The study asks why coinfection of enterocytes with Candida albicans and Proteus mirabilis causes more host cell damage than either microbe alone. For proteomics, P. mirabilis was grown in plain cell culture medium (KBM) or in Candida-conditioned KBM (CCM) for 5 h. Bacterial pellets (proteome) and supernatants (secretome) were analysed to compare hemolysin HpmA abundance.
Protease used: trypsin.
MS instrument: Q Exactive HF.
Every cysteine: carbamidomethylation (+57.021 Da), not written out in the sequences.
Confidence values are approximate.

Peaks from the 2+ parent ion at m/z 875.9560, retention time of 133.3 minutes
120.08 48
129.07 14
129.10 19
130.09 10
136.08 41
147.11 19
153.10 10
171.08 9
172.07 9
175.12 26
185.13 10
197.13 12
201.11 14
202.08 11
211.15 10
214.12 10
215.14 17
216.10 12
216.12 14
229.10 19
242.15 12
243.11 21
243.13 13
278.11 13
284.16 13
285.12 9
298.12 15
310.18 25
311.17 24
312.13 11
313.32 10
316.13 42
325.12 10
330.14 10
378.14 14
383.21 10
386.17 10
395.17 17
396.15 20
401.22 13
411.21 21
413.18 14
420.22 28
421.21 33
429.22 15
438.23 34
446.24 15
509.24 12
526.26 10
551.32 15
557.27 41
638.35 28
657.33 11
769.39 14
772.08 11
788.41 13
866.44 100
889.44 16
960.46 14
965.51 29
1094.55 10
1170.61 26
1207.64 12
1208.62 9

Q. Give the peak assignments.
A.
y1: 147.11
y2: 310.18
y3: 438.23
y4: 551.32
y5: 638.35
y6: 769.39
y7: 866.44
y8: 965.51
y9: 1094.55
y10: 1207.64
b2: 129.07
b3: 243.11
b4: 330.14
y1-H2O: 129.10
y1-NH3: 130.09
y3-H2O: 420.22
y3-NH3: 421.21
b4-H2O: 312.13
b5-H2O: 413.18
b6-H2O: 526.26
int PMS-H2O: 298.12
int PMS: 316.13
int PMSIQ: 557.27
imm. Y: 136.08

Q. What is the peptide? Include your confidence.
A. {"AGNSTLLEVPMSIQYK": 0.99}

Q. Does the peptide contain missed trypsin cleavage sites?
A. No.

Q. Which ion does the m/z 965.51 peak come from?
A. Peak at m/z 965.51, assigned y8: the last 8 residues (VPMSIQYK), charge 1+.